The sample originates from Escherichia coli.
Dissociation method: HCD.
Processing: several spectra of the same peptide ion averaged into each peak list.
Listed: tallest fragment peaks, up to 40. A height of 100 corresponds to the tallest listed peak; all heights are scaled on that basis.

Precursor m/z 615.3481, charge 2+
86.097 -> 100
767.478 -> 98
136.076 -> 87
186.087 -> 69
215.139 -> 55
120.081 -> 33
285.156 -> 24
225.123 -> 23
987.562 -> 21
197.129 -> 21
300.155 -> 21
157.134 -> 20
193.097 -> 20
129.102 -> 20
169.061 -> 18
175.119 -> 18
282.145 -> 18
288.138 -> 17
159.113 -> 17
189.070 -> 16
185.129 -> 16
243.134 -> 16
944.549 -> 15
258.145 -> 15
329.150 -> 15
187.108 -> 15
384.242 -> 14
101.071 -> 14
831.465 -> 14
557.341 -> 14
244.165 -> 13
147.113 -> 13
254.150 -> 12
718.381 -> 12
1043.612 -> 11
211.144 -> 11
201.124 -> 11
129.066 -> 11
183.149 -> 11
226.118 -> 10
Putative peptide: EIGYPLVVRPS
How sure: 90%
Share of listed intensity explained: 50%
Backbone bonds with an ion: 4 of 10
Taxon: Escherichia coli
Residues the ladder does not order: E1-I2, P5-L6, V7-S11
Peak assignments: imm L/I 86.097, imm Y 136.076, int PL-CO 183.149, int PL 211.144, a2+ 215.139, b2-H2O+ 225.123, b2+ 243.134, b3-H2O+ 282.145, b3+ 300.155, y7++ 384.242, y5+ 557.341, y7+ 767.478, y9+ 987.562